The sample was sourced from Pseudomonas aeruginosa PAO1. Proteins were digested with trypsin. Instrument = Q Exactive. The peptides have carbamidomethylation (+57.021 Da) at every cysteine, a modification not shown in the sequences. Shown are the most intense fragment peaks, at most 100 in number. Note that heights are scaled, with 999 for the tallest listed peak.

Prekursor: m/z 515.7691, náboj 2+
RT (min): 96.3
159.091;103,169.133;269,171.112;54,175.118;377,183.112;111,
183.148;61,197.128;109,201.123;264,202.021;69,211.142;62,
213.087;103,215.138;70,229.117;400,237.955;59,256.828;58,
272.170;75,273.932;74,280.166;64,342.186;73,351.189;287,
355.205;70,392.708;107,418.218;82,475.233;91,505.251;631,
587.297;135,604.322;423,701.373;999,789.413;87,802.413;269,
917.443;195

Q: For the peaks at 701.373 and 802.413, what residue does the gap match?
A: The separation is 101.040, consistent with threonine (T) at residue mass 101.048.

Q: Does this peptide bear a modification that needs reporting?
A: No.

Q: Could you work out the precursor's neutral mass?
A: A neutral mass of 1029.524 Da follows from (m/z − 1.00728) × 2.

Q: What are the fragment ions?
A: 701.373 is y6, 505.251 is y4, 604.322 is y5, 229.117 is b2, 175.118 is y1, 351.189 is y6^2, 169.133 is internal PV-CO, 802.413 is y7, 201.123 is a2, 917.443 is y8, 587.297 is y5-NH3, 197.128 is internal PV, 392.708 is y7-H2O^2, 159.091 is immonium W, 418.218 is y3, 342.186 is y6-H2O^2

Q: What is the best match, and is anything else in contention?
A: LDTPVSGWR (near certain)

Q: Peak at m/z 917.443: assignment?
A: That's y8 at m/z 917.443, in other words the last 8 residues (DTPVSGWR), charge 1+.

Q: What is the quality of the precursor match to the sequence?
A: The calculated m/z equals 515.7694; accordingly, the error equals -0.7 ppm.

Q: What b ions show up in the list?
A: b2.